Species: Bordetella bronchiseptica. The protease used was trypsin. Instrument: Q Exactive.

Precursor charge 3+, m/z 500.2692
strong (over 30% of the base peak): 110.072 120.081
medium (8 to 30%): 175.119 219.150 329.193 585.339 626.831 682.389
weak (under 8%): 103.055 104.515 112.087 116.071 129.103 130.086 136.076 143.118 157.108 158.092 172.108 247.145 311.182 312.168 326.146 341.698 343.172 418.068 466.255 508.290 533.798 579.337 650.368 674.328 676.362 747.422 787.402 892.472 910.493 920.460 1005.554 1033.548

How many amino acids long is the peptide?
Number of residues: 13.

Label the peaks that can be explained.
175.119 -> y1 +R, 329.193 -> y3 +PG, 466.255 -> y4 +H, 579.337 -> y5 +L, 650.368 -> y6 +A, 747.422 -> y7 +P, 910.493 -> y8 +Y, 533.798 -> y9^2 +R, 626.831 -> y11^2 +AD, 676.362 -> y12^2 +V, 247.145 -> b2 +FV, 920.460 -> b8, 1033.548 -> b9 +L, 157.108 -> y1-H2O, 158.092 -> y1-NH3, 311.182 -> y3-H2O, 312.168 -> y3-NH3, 219.150 -> a2, 892.472 -> a8, 1005.554 -> a9, 343.172 -> int ADR, 110.072 -> imm H, 112.087 -> imm R-NH3, 120.081 -> imm F, 136.076 -> imm Y

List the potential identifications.
FVADRYPALHPGR
How sure: very strong
Other possibilities: none